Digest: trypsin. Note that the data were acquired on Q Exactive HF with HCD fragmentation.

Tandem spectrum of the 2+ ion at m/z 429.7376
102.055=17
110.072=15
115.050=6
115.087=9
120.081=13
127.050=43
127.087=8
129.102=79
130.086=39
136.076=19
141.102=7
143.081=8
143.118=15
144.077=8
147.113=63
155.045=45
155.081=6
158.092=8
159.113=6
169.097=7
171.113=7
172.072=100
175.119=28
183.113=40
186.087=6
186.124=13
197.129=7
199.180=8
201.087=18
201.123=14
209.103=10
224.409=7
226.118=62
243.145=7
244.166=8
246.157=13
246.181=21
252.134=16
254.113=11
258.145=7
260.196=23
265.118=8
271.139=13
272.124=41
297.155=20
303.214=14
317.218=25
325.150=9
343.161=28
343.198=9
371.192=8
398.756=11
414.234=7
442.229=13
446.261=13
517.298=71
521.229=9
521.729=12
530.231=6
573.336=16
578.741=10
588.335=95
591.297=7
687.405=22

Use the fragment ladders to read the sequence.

The precursor has m/z 429.7376 and charge 2+, which gives a neutral mass of 857.461 Da.

With water plus a proton (19.018) as the starting point, the y ladder from the C-terminus reads:
y1 147.113: +128.095 = K
y2 246.181: +99.068 = V
y3 317.218: +71.037 = A
y4 446.261: +129.043 = E
y5 517.298: +71.037 = A
y6 588.335: +71.037 = A
y7 687.405: +99.070 = V
Intact peptide (MH+) less the final y ion: 171.06 = a gap that fits G + N (order open)

Stepping through the b ions from the N-terminus, beginning from a proton (1.007):
b2 172.072: +171.065 = a gap that fits G + N (order open)
b3 271.139: +99.067 = V

Partial sequence: (171.065 Da)VAAEAVK.

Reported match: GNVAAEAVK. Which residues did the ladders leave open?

Gap 171.065 -> GN (171.064)
Total: 857.461 Da calculated, 857.461 Da from the precursor.

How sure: high
Peak annotations:
ion	m/z
y1	147.113
y2	246.181
y3	317.218
y4	446.261
y5	517.298
y6	588.335
y7	687.405
b2	172.072
b3	271.139
y1-H2O	129.102
y1-NH3	130.086
b2-NH3	155.045
b3-NH3	254.113
b4-NH3	325.150
a2	144.077
a3	243.145
internal AA-CO	115.087
internal AA	143.081
internal VA-CO	143.118
internal VA	171.113
internal AE	201.087
internal AAE	272.124
internal AAEA	343.161
internal VAAE	371.192
immonium E	102.055